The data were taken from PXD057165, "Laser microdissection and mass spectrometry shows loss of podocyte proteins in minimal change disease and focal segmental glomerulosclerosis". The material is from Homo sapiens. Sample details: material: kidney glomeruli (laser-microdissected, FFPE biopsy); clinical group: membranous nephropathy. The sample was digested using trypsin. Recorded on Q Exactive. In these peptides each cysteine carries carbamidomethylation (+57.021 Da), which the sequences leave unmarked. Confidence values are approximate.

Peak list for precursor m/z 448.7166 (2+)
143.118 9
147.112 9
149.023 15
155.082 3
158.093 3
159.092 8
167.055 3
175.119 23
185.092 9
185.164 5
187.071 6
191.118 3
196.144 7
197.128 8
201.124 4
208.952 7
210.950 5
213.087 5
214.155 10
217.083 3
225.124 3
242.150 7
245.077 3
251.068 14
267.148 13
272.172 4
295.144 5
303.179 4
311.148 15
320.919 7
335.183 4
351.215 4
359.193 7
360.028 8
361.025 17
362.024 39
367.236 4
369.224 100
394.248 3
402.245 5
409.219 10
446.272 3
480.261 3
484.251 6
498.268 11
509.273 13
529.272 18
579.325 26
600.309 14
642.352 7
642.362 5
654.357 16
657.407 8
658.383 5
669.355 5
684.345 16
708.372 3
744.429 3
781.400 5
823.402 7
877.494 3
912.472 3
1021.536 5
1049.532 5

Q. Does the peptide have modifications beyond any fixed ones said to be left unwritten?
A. Modifications to report: none.

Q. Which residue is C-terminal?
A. R (arginine).

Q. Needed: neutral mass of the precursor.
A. 895.419 Da = 2 × (m/z − 1.00728).

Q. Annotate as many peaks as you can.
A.
y1 +R: 175.119
y2 +P: 272.172
y3 +P: 369.224
y4 +E: 498.268
y5 +W: 684.345
y6 +P: 781.400
b2 +DP: 213.087
y1-NH3: 158.093
y3-H2O: 351.215
y4-H2O: 480.261
a2: 185.092
imm. W: 159.092

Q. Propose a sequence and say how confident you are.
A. DPWEPPR
Assignment confidence: very strong
Lower-ranked matches: none found

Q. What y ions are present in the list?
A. y1, y2, y3, y4, y5 and y6.